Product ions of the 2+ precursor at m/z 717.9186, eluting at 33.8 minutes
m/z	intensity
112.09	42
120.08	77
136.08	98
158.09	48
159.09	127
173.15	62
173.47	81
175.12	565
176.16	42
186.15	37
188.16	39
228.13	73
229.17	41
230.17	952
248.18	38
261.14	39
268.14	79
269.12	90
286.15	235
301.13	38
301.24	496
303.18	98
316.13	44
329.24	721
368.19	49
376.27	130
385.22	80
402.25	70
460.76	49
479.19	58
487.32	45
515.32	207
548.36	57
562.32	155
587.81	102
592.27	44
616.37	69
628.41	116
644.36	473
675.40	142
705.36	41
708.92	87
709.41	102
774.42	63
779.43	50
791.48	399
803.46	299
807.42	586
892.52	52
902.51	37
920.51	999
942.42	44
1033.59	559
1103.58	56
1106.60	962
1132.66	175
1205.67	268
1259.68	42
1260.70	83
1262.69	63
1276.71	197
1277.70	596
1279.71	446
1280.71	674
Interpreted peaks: 175.12 = y1 | 303.18 = y2 | 402.25 = y3 | 628.41 = y5 | 791.48 = y6 | 1106.60 = y8 | 329.24 = b1 | 515.32 = b2 | 644.36 = b3 | 807.42 = b4 | 920.51 = b5 | 1033.59 = b6 | 1132.66 = b7 | 158.09 = y1-NH3 | 286.15 = y2-NH3 | 385.22 = y3-NH3 | 301.24 = a1 | 487.32 = a2 | 616.37 = a3 | 779.43 = a4 | 892.52 = a5 | 708.92 = parent-H2O(2+) | 709.41 = parent-NH3(2+) | 228.13 = int VQ | 316.13 = int WE | 479.19 = int WEY | 592.27 = int WEYL | 112.09 = Imm-R-NH3 | 136.08 = Imm-Y | 159.09 = Imm-W | 230.17 = intact tag
Putative peptide: [TMT6plex]-VWEYLLVQR
Posterior probability: 99%
Competing matches: none
Modified residues: a TMT 6/10/11-plex tag on the N-terminus
Formula: C66[13C]4H108N15[15N]O16
Calculated mass: 1433.8234 Da
Precursor mass error: -0.5 ppm
Intensity explained: 67%
Bond coverage: 8 of 8
From protein: Actin-related protein 4 (CTHT_0055020, G0SBW4)
Residues: 92-100
Species: Chaetomium thermophilum
Measured neutral mass: 1433.823 Da
Likely co-fragmented peptide: [TMT6plex]-FGQIQWNALE/2 at m/z 717.88, with 261.14 = y2 | 562.32 = b3 | 675.40 = b4 | 803.46 = b5 | 1103.58 = b7

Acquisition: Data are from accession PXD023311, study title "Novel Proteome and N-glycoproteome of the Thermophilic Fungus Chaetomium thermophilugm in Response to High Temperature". The analysed material came from Thermochaetoides thermophila. Sample details: strain: CGMCC 3.17990; material: mycelium; medium: CCM medium; time: 3 days growth; temperature: 30, 50 and 55 °C mixed in one TMT set; fraction: 9. Digestion enzyme: trypsin. Run on Q Exactive Plus, fragmented with HCD.